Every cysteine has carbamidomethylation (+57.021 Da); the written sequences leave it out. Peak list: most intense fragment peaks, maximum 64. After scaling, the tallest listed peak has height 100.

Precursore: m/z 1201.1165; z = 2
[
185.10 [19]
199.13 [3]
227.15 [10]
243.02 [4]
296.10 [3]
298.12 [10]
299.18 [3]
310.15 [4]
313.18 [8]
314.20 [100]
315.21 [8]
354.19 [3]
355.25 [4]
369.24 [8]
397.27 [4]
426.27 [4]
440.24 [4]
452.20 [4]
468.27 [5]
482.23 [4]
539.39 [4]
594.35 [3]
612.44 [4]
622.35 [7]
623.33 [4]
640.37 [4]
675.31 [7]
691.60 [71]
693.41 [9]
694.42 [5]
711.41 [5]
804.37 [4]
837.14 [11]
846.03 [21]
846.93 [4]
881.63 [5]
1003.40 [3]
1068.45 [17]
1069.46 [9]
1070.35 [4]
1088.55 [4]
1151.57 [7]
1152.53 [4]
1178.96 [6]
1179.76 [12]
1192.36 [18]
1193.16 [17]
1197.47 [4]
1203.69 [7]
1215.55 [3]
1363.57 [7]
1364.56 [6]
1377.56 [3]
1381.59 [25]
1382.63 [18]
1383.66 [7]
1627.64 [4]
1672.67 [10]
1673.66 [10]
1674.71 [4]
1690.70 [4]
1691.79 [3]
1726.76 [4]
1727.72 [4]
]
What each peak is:
m/z 185.10: y1 +R[+10.0083]
m/z 314.20: y2 +E
m/z 675.31: y5 +VFD
m/z 804.37: y6 +E
m/z 1381.59: y11
m/z 691.60: y11^2+
m/z 1690.70: y14 +PPD
m/z 846.03: y14^2+
m/z 881.63: y15^2+ +A
m/z 227.15: b2 +LL
m/z 298.12: b3 +A
m/z 397.27: b4 +V
m/z 468.27: b5 +A
m/z 539.39: b6 +A
m/z 640.37: b7 +T
m/z 711.41: b8 +A
m/z 1726.76: b17
m/z 296.10: y2-18
m/z 1363.57: y11-18
m/z 1672.67: y14-18
m/z 837.14: y14-18^2+
m/z 622.35: b7-18
m/z 693.41: b8-18
m/z 199.13: a2
m/z 369.24: a4
m/z 440.24: a5
m/z 612.44: a7
m/z 1192.36: parent-18^2+
m/z 1382.63: y11 isotope
m/z 1673.66: y14-18 isotope
m/z 1691.79: y14 isotope
m/z 1727.72: b17 isotope
Peptide call: LLAVAATAPPDAPNR[+10.0083]EEVFDER[+10.0083]
Match probability: 99%
Calculated monoisotopic mass: 2400.2188 Da; Cleavages seen: 12 of 21; Source protein: Vinculin (VCL, P18206); Location: 608-629; Order not fixed by the main ion series: P9-D11, A12-E16, V18-D20

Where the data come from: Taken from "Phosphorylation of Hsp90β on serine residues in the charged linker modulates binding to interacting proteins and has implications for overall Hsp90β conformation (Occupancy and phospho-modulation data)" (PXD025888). Source organism: Homo sapiens. Instrument used: Orbitrap Fusion. Fragment m/z values are accurate only to about 0.5.